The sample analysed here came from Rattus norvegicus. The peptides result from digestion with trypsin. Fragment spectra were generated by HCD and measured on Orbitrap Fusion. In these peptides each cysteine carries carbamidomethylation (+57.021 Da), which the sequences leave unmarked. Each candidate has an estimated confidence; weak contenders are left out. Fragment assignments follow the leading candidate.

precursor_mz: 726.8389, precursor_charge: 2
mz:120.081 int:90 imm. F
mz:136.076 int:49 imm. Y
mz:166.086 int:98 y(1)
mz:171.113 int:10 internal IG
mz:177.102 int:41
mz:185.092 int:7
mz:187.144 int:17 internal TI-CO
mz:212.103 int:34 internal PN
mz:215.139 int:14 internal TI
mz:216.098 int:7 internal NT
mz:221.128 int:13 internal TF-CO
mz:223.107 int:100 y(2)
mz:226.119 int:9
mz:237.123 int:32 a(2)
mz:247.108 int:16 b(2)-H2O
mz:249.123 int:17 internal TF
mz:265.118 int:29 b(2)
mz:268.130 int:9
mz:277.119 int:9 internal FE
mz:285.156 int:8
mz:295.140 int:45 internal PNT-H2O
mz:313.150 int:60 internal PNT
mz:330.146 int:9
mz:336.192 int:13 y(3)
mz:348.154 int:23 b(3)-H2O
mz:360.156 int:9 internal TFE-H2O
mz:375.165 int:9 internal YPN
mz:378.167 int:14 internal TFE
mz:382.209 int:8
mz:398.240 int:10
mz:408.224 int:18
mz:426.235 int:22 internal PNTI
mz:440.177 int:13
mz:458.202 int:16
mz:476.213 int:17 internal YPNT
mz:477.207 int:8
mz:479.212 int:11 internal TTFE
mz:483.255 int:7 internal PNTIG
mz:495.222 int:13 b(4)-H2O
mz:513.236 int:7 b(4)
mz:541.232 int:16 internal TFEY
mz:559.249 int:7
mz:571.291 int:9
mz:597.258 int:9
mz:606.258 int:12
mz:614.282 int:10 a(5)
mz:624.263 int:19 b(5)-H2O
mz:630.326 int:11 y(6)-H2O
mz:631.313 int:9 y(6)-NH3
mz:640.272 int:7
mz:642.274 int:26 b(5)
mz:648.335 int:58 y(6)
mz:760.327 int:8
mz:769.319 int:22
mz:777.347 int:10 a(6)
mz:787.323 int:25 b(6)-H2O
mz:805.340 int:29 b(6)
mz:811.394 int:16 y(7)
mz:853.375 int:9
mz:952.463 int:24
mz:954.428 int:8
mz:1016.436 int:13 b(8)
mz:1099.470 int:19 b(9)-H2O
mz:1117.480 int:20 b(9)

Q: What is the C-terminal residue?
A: Phenylalanine, written F.

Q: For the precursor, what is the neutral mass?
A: Applying (m/z − 1.00728) × 2 yields 1451.663 Da.

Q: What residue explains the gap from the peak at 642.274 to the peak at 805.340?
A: With a residue mass of 163.063, tyrosine (Y) matches the gap of 163.066.

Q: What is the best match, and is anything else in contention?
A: YTTFEYPNTIGF
Match probability: 99%

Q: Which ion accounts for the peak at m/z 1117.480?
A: The peak at m/z 1117.480 comes from b(9), that is, the first 9 residues (YTTFEYPNT), charge 1+.

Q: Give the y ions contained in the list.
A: y1, y2, y3, y6 and y7.

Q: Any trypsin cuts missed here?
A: None.

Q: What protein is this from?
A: Beta-2-glycoprotein 1 (Apoh, P26644), residues 49 to 60.